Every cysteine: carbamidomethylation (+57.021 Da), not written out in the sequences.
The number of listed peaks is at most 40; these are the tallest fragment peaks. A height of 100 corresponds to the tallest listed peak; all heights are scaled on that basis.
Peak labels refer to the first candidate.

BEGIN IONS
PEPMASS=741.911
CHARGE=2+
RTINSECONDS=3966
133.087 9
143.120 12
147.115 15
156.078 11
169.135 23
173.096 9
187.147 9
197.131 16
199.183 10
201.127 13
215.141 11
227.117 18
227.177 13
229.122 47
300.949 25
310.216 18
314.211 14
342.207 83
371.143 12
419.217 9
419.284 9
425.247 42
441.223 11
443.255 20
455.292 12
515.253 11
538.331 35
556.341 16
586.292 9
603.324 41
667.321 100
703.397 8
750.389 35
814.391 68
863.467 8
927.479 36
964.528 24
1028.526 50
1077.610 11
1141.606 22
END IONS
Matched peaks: 147.115 y1 | 187.147 int(LT-CO) | 197.131 int(LT-H2O) | 199.183 int(IL-CO) | 201.127 a2 | 215.141 int(LT) | 227.177 int(IL) | 229.122 b2 | 314.211 a3 | 342.207 b3 | 441.223 y3 | 443.255 int(DILT) | 455.292 b4 | 538.331 b5-H2O | 556.341 b5 | 603.324 y5-CH4SO | 667.321 y5 | 750.389 y6-CH4SO | 814.391 y6 | 927.479 y7 | 964.528 y8-CH4SO | 1028.526 y8 | 1077.610 y9-CH4SO | 1141.606 y9
Proposed sequence: IDILTLFPEM[Oxidation]FK, very high, 99%
Calculated mass: 1481.7840 Da
Source protein: tRNA (guanine-N(1)-)-methyltransferase (trmD, A0A1D2LVN2)
Observed mass: 1481.807 Da
Order taken from the database: I1-D2, P8-E9, M10-F11

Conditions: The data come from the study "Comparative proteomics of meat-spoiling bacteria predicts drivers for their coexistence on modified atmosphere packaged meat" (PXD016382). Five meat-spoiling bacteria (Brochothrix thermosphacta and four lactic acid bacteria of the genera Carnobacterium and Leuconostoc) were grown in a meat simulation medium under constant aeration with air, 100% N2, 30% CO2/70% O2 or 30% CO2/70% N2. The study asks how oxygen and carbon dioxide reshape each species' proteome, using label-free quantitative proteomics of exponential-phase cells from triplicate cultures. Sample details: material: bacterial cells; medium: meat simulation medium; time: exponential growth phase. Protein cleavage by trypsin. Spectra were recorded on Q Exactive HF-X using HCD fragmentation.